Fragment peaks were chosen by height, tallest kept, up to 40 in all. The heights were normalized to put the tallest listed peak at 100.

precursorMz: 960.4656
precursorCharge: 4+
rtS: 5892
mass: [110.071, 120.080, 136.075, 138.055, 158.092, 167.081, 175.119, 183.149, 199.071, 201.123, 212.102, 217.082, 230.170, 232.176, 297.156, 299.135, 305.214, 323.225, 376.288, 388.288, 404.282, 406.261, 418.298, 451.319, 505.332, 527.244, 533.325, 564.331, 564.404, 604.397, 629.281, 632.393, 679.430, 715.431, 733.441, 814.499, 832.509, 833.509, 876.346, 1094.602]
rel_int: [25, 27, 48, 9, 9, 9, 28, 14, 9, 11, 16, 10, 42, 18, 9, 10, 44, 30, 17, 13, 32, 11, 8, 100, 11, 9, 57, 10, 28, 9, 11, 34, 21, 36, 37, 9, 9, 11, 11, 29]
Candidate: (+304.21)-VEVTVFDPNSLDPNRC(+57.02)ESC(+57.02)YGAESEDIK(+304.21) 90%
Formula: C151[13C]14H258N38[15N]4O58S2
Monoisotopic mass: 3837.8323 Da
Matched intensity: 70%
Bonds covered: 9 of 27
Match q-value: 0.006
Protein: Endoplasmic reticulum-Golgi intermediate compartment protein 3 (Ergic3, Q9CQE7)
Position in protein: 127-154
Precursor neutral mass: 3837.833 Da
Assigned peaks:
* 120.080 = immonium F
* 136.075 = immonium Y
* 199.071 = ES-H2O internal
* 201.123 = VT internal
* 212.102 = PN internal
* 217.082 = ES internal
* 299.135 = PNS internal
* 305.214 = tag ion
* 376.288 = a1
* 404.282 = b1
* 451.319 = y1
* 505.332 = a2
* 527.244 = PNSLD internal
* 533.325 = b2
* 564.404 = y2
* 604.397 = a3
* 632.393 = b3
* 679.430 = y3
* 715.431 = b4-H2O
* 733.441 = b4
* 814.499 = b5-H2O
* 832.509 = b5
* 1094.602 = b7

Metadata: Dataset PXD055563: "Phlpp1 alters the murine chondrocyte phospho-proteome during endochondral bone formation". Derived from Mus musculus. Experimental condition: material: chondrocytes; extract: total protein (unenriched); fraction: 09. Digestion of the proteins employed trypsin. Spectra were acquired on Orbitrap Fusion Lumos.